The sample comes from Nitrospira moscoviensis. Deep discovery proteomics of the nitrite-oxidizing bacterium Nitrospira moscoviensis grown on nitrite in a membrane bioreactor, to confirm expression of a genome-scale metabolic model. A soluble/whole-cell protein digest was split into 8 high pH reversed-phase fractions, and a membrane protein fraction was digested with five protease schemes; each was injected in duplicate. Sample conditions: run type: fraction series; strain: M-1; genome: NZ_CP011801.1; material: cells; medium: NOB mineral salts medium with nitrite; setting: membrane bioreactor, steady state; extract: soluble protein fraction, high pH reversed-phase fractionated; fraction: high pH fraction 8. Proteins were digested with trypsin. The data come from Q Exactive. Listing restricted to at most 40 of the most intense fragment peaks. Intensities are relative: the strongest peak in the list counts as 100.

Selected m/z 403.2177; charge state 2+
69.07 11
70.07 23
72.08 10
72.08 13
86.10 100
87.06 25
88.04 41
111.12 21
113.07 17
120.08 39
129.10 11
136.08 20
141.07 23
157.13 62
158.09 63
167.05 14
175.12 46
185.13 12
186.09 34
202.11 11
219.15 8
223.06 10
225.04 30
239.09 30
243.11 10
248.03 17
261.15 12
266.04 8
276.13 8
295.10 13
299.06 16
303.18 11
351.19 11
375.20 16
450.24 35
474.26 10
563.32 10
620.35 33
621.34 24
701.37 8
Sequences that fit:
* NAGIFQR, 99%
Formula: C35H56N12O10 | Share of listed intensity explained: 45% | Bonds covered: 5 of 6 | From protein: Putative Oligoendopeptidase F (NITMOv2_3603, A0A0K2GGB6) | Location: 286-292 | Species: Nitrospira moscoviensis | Neutral mass: 804.421 Da
Labelled peaks:
69.07 11 n/a
70.07 23 n/a
72.08 10 n/a
72.08 13 n/a
86.10 100 imm(L/I)
87.06 25 a1
88.04 41 n/a
111.12 21 n/a
113.07 17 n/a
120.08 39 imm(F)
129.10 11 n/a
136.08 20 n/a
141.07 23 n/a
157.13 62 n/a
158.09 63 a2
167.05 14 n/a
175.12 46 y1
185.13 12 n/a
186.09 34 b2
202.11 11 n/a
219.15 8 n/a
223.06 10 n/a
225.04 30 n/a
239.09 30 n/a
243.11 10 b3
248.03 17 n/a
261.15 12 n/a
266.04 8 n/a
276.13 8 internal FQ
295.10 13 n/a
299.06 16 n/a
303.18 11 y2
351.19 11 n/a
375.20 16 n/a
450.24 35 y3
474.26 10 n/a
563.32 10 y4
620.35 33 y5
621.34 24 n/a
701.37 8 n/a